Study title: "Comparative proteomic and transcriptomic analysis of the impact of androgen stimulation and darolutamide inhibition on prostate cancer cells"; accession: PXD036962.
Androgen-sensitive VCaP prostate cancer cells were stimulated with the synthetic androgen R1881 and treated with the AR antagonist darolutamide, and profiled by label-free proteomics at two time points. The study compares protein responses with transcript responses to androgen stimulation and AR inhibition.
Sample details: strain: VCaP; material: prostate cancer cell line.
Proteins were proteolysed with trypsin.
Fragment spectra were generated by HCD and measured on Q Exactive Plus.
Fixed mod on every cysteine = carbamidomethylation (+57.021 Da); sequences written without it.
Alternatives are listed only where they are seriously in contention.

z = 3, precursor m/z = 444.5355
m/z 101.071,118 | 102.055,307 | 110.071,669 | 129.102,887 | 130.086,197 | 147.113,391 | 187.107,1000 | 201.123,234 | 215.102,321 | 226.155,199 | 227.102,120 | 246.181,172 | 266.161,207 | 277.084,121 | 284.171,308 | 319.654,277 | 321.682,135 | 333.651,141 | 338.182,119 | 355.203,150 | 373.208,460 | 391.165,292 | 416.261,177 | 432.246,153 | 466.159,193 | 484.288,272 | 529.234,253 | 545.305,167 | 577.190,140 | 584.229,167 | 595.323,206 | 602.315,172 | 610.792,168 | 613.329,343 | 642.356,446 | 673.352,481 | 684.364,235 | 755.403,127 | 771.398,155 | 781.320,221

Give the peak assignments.
147.113 (y1), 284.171 (y2), 484.288 (y4), 613.329 (y5), 684.364 (y6), 755.403 (y7), 277.084 (b2), 577.190 (b5), 129.102 (y1-H2O), 130.086 (y1-NH3), 266.161 (y2-H2O), 595.323 (y5-H2O), 584.229 (b6-CH4SO), 338.182 (internal SLH), 101.071 (imm Q), 102.055 (imm E), 110.071 (imm H)

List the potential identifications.
1. M[Oxidation]EDGQAAESLHK, probability 99%
Likely interfering peptide: RGEEGHDPKEPEQLR, 4+, precursor 444.97. Ions: 416.261 (y3), 529.234 (b5), 545.305 (y4), 642.356 (y5), 771.398 (y6), 781.320 (b7)